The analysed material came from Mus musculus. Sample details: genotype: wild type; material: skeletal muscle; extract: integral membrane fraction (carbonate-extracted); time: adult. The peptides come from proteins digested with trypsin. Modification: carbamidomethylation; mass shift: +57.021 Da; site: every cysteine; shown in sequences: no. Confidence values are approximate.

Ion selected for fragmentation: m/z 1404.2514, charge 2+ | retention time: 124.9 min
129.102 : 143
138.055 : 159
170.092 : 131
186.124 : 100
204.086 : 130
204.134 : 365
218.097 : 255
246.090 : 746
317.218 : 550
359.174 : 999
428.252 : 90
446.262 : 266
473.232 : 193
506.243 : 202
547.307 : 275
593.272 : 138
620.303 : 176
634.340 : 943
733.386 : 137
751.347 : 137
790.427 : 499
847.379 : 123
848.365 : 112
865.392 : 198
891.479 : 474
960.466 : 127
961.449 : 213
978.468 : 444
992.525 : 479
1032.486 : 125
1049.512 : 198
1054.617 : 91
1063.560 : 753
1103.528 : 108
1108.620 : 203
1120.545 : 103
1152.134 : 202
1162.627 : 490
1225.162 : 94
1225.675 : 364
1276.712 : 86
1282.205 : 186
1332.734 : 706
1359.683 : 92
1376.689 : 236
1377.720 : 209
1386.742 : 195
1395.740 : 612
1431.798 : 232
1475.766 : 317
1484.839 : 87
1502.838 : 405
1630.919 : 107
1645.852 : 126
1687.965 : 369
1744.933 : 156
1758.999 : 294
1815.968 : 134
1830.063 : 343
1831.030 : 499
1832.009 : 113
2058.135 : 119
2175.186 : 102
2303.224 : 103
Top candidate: NMLFSGTNIAAGKAVGIVATTGVSTEIGK
Certainty: almost certain, 99%
Could also be: none found
Theoretical neutral mass: 2806.4899 Da
Share of listed intensity explained: 78%
Cleavages seen: 23 of 28
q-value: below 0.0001
Protein match: Sarcoplasmic/endoplasmic reticulum calcium ATPase 1 (Atp2a1, Q8R429)
Protein positions: 206-234
Taxon: Mus musculus
Observed mass: 2806.488 Da
Residues whose order the peaks leave open: N1-M2, G6-T7, G16-I17, G22-V23, G28-K29
Ions assigned:
y1-H2O	129.102
y2-H2O	186.124
y2	204.134
a2	218.097
b2	246.090
y3	317.218
b3	359.174
y4-H2O	428.252
y4	446.262
b4	506.243
y5	547.307
b5	593.272
y6	634.340
b7	751.347
y8	790.427
b8-H2O	847.379
b8-NH3	848.365
b8	865.392
y9	891.479
b9-H2O	960.466
b9-NH3	961.449
b9	978.468
y10	992.525
b10-NH3	1032.486
b10	1049.512
y11	1063.560
b11-NH3	1103.528
b11	1120.545
y12	1162.627
y26++	1225.162
y14	1332.734
b14-NH3	1359.683
b14	1376.689
p-NH3++	1395.740
y15	1431.798
b15	1475.766
y16-H2O	1484.839
y16	1502.838
y17	1630.919
b17	1645.852
y18	1687.965
b18	1744.933
y19	1758.999
b19	1815.968